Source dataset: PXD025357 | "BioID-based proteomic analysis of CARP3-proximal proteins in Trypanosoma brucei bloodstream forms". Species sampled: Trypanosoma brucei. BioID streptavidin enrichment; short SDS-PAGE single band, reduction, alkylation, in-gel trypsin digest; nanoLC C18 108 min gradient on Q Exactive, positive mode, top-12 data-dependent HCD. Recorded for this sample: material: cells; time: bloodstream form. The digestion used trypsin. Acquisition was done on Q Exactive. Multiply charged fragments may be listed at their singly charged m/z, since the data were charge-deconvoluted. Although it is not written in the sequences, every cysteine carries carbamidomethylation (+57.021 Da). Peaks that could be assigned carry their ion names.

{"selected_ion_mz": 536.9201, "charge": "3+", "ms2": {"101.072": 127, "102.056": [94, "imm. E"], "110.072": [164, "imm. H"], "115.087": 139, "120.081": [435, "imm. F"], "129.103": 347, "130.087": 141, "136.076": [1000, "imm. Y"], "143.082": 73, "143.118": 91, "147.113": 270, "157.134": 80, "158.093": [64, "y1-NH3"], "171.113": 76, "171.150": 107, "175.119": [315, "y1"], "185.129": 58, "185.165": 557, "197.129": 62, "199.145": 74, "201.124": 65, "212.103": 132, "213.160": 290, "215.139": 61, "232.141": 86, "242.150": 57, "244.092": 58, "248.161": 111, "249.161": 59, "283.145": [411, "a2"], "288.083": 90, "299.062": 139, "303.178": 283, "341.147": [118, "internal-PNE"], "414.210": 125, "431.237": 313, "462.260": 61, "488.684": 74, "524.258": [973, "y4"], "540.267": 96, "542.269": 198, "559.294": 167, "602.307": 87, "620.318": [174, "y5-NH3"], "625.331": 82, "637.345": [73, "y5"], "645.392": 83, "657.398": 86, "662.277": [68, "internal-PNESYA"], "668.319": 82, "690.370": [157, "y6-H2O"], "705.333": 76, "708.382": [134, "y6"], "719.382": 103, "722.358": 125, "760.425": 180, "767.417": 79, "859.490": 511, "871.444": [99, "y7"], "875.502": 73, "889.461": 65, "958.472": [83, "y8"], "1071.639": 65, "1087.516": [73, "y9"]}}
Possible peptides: {"YFPNESYAIPHDR": 0.99}
Modifications: none; Elemental formula: C74H101N19O22; Theoretical neutral mass: 1607.7369 Da; Precursor mass error: +1.0 ppm; Explained intensity: 41%; Bond coverage: 7 of 12; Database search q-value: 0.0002